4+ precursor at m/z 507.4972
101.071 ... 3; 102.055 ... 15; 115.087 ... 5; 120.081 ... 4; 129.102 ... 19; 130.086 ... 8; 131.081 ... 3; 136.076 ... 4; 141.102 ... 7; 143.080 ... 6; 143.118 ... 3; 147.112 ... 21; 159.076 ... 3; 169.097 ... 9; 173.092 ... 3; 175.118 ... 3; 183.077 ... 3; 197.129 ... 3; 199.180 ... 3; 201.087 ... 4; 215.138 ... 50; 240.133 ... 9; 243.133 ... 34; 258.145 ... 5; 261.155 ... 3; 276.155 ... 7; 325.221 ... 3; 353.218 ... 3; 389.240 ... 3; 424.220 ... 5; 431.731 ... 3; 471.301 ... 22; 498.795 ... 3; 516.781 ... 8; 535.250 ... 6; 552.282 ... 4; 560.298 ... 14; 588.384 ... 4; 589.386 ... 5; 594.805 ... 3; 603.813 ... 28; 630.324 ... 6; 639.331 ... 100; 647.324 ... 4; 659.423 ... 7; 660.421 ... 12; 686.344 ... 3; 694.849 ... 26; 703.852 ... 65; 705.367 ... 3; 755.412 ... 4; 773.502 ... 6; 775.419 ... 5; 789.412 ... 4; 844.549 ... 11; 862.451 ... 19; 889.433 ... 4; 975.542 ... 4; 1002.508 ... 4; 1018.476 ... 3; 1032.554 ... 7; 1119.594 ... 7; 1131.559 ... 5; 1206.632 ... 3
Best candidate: AAADKEKIEFNEEQYNK
Confidence in the match: 0.90
Next best: nothing close
PTMs: none
Chemical formula: C88H135N23O32
Precursor mass error: -2.3 ppm
Matched intensity: 16%
Backbone bonds with an ion: 5 of 16
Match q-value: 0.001
Order taken from the database: A3-E13
Fragment matches: immonium Q = 101.07, immonium E = 102.06, a2 = 115.09, immonium F = 120.08, y1-H2O = 129.10, y1-NH3 = 130.09, y2^2 = 131.08, immonium Y = 136.08, b2 = 143.08, y1 = 147.11, y2 = 261.16, y3 = 424.22, b14^3 = 535.25, y4 = 552.28
Probably mixed in: IEASSGLSKEEIEK/3 at m/z 507.27, with b2 = 243.13, y2 = 276.16, y3 = 389.24, y5 = 647.32, y6 = 775.42, y7 = 862.45, b10 = 1002.51, y9 = 1032.55

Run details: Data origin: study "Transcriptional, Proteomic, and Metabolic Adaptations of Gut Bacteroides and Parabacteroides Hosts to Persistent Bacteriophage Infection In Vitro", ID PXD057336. Digestion of the proteins employed trypsin. The instrument in this experiment was Orbitrap Exploris 480; ions were fragmented by HCD.